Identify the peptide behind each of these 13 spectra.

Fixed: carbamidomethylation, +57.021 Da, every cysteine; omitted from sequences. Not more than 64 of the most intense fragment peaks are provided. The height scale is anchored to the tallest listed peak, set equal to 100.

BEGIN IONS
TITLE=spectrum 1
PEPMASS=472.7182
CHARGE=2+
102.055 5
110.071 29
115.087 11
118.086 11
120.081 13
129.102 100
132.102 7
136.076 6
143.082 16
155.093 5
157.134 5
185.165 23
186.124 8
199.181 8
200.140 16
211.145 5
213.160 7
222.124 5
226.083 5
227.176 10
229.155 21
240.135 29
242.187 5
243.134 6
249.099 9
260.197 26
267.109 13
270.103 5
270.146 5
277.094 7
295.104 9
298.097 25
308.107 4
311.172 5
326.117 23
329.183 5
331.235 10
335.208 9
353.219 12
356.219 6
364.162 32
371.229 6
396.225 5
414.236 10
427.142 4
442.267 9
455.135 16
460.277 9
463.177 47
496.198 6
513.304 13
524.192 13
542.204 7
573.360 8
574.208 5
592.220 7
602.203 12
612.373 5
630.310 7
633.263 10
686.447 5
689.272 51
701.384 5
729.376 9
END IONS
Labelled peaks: y2 +CF (326.117), y3 +H (463.177), y4 +E (592.220), y5 +P (689.272), b2 +AA (143.082), b4 +IP (353.219), y2-18 (308.107), y4-18 (574.208), b4-18 (335.208), a2 (115.087), int PEH (364.162), int EHC (427.142), int PEHC (524.192), Imm-E (102.055), Imm-H (110.071), Imm-F (120.081)
Peptide call: AAIPEHCF (prob. 0.99)
Explained intensity: 34%

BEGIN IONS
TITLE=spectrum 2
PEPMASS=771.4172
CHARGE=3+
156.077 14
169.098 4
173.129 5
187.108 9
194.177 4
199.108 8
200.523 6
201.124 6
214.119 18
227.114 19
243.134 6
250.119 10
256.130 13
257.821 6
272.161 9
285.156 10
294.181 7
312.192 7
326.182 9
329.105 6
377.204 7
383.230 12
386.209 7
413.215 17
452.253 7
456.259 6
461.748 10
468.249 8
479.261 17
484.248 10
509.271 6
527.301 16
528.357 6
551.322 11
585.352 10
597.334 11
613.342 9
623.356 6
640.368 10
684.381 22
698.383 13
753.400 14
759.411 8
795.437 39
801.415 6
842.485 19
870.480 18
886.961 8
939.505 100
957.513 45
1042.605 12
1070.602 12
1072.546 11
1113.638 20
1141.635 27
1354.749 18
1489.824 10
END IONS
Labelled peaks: y1 +H (156.077), y2 +A (227.114), y3 +V (326.182), y4 +S (413.215), y5 +A (484.248), y6 +L (597.334), y7 +T (698.383), y8 +P (795.437), y10 +NY (1072.546), b6 (613.342), b7 +A (684.381), b8(2+) +S (386.209), b9 +V (870.480), b10 +S (957.513), b10(2+) (479.261), b11 +L (1070.602), b12 +A (1141.635), b14 +VN (1354.749), b15(2+) +Y (759.411), b8-18 (753.400), b8-18(2+) (377.204), b10-18 (939.505), a9 (842.485), a11 (1042.605), a12 (1113.638), int SV-18 (169.098), int SL-28 (173.129), int SV (187.108), int PT (199.108), int SL (201.124), int NV (214.119), int SLA (272.161), int NVA (285.156), int PTL-18 (294.181), int PTL (312.192), int PTLA (383.230)
Peptide call: SGVRNVASVSLAVNYPTLASVAH (prob. 0.99)
Explained intensity: 78%

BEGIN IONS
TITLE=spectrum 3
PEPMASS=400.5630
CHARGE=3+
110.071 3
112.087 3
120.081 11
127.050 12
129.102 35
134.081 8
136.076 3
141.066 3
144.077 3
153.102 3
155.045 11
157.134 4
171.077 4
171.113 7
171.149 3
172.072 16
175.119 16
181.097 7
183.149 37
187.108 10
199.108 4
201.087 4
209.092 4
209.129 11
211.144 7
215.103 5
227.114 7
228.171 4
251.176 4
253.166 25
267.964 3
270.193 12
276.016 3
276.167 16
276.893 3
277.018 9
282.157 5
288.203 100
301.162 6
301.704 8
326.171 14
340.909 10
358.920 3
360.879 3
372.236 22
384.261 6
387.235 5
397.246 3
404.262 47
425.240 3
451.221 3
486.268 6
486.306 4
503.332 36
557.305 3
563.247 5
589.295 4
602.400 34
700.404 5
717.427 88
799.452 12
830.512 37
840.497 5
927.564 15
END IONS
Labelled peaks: y1 +R (175.119), y2 +T (276.167), y3 +K (404.262), y4 +V (503.332), y5 +V (602.400), y5(2+) (301.704), y6 +D (717.427), y7 +I (830.512), y8 +P (927.564), b2 +GN (172.072), y3-17 (387.235), y4-17 (486.306), y6-17 (700.404), b2-17 (155.045), a2 (144.077), int TP-28 (171.113), int TP-18 (181.097), int PI-28 (183.149), int DV-28 (187.108), int TP (199.108), int PI (211.144), int DV (215.103), int VK (228.171), int PID (326.171), int PIDV (425.240), Imm-R-17 (112.087)
Peptide call: GNTPIDVVKTR (prob. 0.99)
Explained intensity: 55%

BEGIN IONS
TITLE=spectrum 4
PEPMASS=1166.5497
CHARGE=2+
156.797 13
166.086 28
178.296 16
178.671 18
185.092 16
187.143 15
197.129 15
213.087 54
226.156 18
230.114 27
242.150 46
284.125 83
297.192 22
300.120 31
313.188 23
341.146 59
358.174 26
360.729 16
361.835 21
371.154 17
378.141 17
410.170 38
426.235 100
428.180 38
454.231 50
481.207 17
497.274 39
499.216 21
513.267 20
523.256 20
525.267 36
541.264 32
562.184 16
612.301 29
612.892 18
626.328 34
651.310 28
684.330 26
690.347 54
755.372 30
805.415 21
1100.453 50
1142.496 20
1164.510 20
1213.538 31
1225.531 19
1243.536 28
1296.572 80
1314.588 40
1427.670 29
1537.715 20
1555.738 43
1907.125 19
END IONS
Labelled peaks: y1 +F (166.086), y7 (690.347), b3 +APK (297.192), b6 +NSQ (626.328), b7 +E (755.372), b10 +DDD (1100.453), b11 +L (1213.538), b12 +T (1314.588), b13 +I (1427.670), b15 +GA (1555.738), b12-18 (1296.572), b15-18 (1537.715), int IGA (242.150), int PDA (284.125), int SPD (300.120), int AGLA (313.188), int PDAG (341.146), int PDAGL (454.231), int PDAGLA (525.267), int PKNSQE (684.330)
Peptide call: APKNSQEDDDLTIGASPDAGLAF (prob. 0.90)
Explained intensity: 50%

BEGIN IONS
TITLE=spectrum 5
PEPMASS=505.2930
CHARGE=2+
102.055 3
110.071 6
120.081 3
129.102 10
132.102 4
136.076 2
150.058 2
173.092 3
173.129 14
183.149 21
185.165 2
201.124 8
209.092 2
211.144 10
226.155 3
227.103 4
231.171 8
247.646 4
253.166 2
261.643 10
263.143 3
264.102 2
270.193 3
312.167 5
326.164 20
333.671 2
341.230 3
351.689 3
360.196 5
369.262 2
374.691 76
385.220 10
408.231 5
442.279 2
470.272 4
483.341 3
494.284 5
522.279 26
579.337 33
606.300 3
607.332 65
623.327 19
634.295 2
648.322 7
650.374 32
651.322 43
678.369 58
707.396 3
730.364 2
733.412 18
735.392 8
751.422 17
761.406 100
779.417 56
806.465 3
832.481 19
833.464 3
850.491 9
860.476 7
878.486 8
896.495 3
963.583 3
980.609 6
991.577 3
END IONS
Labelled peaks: y1 +L (132.102), y2 +V (231.171), y8 (896.495), b3 +IAR (341.230), b4 +E (470.272), b5 +H (607.332), b6 +A (678.369), b7 +T (779.417), b8 +V (878.486), b7-18 (761.406), b8-18 (860.476), a4 (442.279), a5 (579.337), a6 (650.374), a7 (751.422), a8 (850.491), Imm-E (102.055), Imm-H (110.071)
Peptide call: IAREHATVL (prob. 0.98)
Explained intensity: 50%

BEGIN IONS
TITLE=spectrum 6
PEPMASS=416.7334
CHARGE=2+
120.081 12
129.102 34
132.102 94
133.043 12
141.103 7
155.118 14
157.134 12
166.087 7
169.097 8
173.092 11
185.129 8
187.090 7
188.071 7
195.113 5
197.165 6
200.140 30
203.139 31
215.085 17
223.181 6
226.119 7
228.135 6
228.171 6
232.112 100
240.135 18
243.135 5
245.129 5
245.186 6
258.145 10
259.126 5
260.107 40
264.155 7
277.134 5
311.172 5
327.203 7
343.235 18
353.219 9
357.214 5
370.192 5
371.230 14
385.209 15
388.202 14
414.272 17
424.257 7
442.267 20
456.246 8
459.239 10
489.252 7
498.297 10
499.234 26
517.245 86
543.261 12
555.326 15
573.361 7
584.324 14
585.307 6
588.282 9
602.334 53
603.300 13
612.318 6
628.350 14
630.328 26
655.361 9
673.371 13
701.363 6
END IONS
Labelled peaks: y1 +L (132.102), y2 +A (203.139), y5 +KEI (573.361), b2 +CV (260.107), b3 +K (388.202), b4 +E (517.245), b4(2+) (259.126), b5 +I (630.328), b6 +A (701.363), y2-18 (185.129), b3-18 (370.192), b4-18 (499.234), b5-18 (612.318), a1 (133.043), a2 (232.112), a4 (489.252), a5 (602.334), a6 (673.371), int VK (228.171), int KE-18 (240.135), int EI (243.135), int KE (258.145), int KEI-18 (353.219), int VKE (357.214), int KEI (371.230), int KEIA (442.267)
Peptide call: CVKEIAL (prob. 0.98)
Explained intensity: 61%

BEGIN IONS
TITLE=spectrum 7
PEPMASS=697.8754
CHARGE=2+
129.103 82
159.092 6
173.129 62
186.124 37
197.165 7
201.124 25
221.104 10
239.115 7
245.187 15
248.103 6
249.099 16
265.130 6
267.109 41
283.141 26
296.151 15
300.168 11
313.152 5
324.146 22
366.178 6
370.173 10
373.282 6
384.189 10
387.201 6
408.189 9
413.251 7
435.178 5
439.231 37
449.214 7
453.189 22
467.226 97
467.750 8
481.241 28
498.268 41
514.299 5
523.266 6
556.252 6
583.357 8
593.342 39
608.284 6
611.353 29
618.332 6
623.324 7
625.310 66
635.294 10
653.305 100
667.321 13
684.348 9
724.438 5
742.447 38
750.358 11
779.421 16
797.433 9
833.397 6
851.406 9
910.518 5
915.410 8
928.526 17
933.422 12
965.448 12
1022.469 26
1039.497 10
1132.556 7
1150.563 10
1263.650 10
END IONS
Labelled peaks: y2 +LL (245.187), y3 +K (373.282), y7 (742.447), y8 +W (928.526), b2 +SI (201.124), b4 +EH (467.226), b5 +W (653.305), b6 +P (750.358), b7 +T (851.406), b8 +N (965.448), b9 +G (1022.469), b10 +K (1150.563), b11 +L (1263.650), y7-18 (724.438), y8-18 (910.518), b4-18 (449.214), b5-18 (635.294), b7-18 (833.397), b10-18 (1132.556), b11-18(2+) (623.324), a2 (173.129), a4 (439.231), a5 (625.310), int GK (186.124), int EH-28 (239.115), int EH-18 (249.099), int EH (267.109), int HW-28 (296.151), int NGK (300.168), int PTN (313.152), int HW (324.146), int PTNG (370.173), int NGKL (413.251), int EHW-18 (435.178), int EHW (453.189), int PTNGK (498.268), int PTNGKL (611.353), Imm-W (159.092)
Peptide call: SIEHWPTNGKLL (prob. 0.99)
Explained intensity: 71%

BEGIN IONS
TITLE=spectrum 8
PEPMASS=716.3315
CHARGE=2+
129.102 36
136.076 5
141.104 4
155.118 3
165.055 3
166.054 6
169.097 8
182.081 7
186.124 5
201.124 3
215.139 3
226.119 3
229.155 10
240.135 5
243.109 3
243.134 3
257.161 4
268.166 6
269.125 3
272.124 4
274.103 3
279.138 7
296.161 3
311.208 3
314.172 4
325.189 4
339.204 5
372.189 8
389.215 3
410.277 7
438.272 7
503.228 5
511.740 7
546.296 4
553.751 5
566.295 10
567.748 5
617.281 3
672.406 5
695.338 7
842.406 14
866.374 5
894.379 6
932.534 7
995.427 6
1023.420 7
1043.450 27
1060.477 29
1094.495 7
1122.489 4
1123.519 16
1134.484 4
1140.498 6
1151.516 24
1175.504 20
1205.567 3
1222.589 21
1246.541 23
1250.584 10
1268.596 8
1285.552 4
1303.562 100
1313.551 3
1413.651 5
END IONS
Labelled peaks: y1 +Y (182.081), y4 +REV (566.295), y5 +E (695.338), y6 +F (842.406), y7 +W[Dioxidation] (1060.477), y8 +D (1175.504), y9 +A (1246.541), y10 +G (1303.562), b2 +KG (186.124), b3 +A (257.161), b4 +D (372.189), b7 +W[Dioxidation]FE (866.374), b8(2+) +R (511.740), b9 +E (1151.516), b10 +V (1250.584), y7-17 (1043.450), y10-18 (1285.552), b2-17 (169.097), b3-17 (240.135), b8-17(2+) (503.228), b9-17 (1134.484), b9-17(2+) (567.748), b10-17(2+) (617.281), a9 (1123.519), a10 (1222.589), Imm-Y (136.076)
Peptide call: KGADW[Dioxidation]FEREVY (prob. 0.90)
Explained intensity: 64%

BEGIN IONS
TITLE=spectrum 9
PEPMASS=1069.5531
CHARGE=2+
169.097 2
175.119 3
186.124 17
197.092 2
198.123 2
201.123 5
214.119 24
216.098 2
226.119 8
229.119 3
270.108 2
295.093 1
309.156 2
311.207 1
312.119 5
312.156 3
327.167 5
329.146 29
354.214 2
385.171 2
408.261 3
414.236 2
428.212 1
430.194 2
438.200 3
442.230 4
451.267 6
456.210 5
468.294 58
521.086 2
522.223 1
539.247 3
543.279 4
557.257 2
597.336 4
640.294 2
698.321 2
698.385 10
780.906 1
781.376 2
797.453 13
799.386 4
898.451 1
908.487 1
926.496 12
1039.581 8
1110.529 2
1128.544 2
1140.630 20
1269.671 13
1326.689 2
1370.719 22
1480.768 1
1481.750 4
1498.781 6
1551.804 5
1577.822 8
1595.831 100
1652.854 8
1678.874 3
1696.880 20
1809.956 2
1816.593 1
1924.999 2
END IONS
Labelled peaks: y1 +R (175.119), y4 +PPV (468.294), y5 +E (597.336), y6 +T (698.385), y7 +V (797.453), y8 +E (926.496), y9 +L (1039.581), y10 +T (1140.630), y11 +E (1269.671), y12 +T (1370.719), y13 +Q (1498.781), y14 +P (1595.831), y15 +T (1696.880), y16 +I (1809.956), y17 +D (1924.999), b2 +NV (214.119), b3 +D (329.146), b4 +I (442.230), b5 +T (543.279), y3-17 (354.214), y4-17 (451.267), y8-18 (908.487), y13-18 (1480.768), y13-17 (1481.750), y14-18 (1577.822), y15-18 (1678.874), b2-17 (197.092), b3-17 (312.119), a2 (186.124), a4 (414.236), int PQ-28 (198.123), int VT (201.123), int PQ (226.119), int DI (229.119), int TPQ-18 (309.156), int TPQ (327.167), int TPQT (428.212), int PQTE (456.210), int PQTET (557.257)
Peptide call: NVDITPQTETLEVTEPPVR (prob. 0.99)
Explained intensity: 88%

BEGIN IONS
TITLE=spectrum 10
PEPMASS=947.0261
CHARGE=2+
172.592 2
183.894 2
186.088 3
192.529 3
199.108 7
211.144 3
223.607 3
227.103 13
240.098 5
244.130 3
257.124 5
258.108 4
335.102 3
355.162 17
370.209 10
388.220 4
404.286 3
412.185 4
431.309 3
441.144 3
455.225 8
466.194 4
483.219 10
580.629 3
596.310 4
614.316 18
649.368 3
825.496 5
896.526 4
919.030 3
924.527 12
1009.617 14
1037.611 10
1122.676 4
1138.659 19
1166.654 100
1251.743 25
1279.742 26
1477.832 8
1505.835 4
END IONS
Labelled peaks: y4 (388.220), y6 +PE (614.316), b8 (924.527), b9 +I (1037.611), b10 +E (1166.654), b11 +I (1279.742), b13 +PE (1505.835), y4-18 (370.209), y6-18 (596.310), a9 (1009.617), a10 (1138.659), a11 (1251.743), a13 (1477.832), int QG (186.088), int PE-28 (199.108), int IP (211.144), int PE (227.103), int EQ-18 (240.098), int QGA (257.124), int EQ (258.108), int PEQ (355.162), int PEQG (412.185), int PEQGA (483.219)
Peptide call: VQNLREIAIEIPEQGAI (prob. 0.90)
Explained intensity: 85%

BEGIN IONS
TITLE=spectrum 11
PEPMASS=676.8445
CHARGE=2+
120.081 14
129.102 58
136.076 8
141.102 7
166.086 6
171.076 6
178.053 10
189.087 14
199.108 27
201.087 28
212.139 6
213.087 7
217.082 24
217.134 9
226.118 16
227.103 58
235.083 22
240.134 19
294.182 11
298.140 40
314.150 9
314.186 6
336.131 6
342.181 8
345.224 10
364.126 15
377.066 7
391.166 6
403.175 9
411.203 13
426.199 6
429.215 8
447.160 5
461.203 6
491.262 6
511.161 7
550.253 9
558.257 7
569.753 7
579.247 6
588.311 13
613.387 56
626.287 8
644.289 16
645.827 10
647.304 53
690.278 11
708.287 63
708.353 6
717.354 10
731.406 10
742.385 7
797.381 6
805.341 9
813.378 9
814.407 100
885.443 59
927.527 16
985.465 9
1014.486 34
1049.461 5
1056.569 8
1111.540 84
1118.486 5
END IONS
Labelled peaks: y3 +RVA (345.224), y5 +NE (588.311), y6 +E (717.354), y7 +P (814.407), y8 +A (885.443), y9 +E (1014.486), y10 +P (1111.540), y7-17 (797.381), int PEA (298.140), int PENER (626.287)
Peptide call: GAIPEAPENERVA (prob. 0.99)
Explained intensity: 31%

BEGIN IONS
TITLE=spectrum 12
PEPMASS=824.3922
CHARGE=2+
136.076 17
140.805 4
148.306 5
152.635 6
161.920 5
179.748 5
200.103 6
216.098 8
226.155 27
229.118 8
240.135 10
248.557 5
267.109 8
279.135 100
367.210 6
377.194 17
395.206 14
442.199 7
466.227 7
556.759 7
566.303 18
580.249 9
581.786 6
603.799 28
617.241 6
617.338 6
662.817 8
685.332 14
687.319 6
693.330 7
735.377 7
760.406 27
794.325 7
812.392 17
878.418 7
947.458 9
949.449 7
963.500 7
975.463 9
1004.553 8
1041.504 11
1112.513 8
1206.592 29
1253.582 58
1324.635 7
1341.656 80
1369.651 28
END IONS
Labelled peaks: y2 +PY (279.135), y3 +Y (442.199), y8 (1041.504), y10 +PD (1253.582), b3 +KEH (395.206), b7 (878.418), b10 +LTN (1206.592), b10(2+) (603.799), b11 +Y (1369.651), b11(2+) (685.332), y11-17(2+) (687.319), b2-18 (240.135), b3-18 (377.194), a3 (367.210), a11 (1341.656), int TN (216.098), int DL (229.118), int EH (267.109), Imm-Y (136.076)
Peptide call: KEHPDRDLTNYPY (prob. 0.90)
Explained intensity: 65%

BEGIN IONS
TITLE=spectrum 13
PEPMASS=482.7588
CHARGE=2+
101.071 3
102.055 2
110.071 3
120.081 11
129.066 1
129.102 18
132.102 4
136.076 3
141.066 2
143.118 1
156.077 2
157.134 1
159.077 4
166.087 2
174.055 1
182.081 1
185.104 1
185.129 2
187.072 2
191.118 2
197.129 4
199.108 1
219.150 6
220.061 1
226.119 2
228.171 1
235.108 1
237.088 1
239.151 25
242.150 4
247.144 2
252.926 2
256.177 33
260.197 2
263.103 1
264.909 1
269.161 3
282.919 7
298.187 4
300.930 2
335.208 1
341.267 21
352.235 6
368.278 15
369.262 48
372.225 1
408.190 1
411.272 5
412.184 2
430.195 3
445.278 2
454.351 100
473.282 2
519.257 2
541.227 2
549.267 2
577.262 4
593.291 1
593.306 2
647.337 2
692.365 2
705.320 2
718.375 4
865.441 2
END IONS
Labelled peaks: y1 +L (132.102), y2 +K (260.197), y4 +GQ (445.278), y6 +SD (647.337), y7 +A (718.375), y8 +F (865.441), b2 +VF (247.144), b6 (577.262), b7 +Q (705.320), a2 (219.150), a6 (549.267), Imm-Q (101.071), Imm-F (120.081)
Peptide call: VFASDGQKL (prob. 0.90)
Explained intensity: 11%

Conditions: Sample from Caenorhabditis elegans. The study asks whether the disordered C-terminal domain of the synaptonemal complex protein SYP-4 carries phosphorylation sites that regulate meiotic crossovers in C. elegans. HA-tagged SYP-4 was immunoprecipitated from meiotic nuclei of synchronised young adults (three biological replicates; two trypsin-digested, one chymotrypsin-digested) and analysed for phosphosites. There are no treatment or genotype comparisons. The proteins had been digested by chymotrypsin.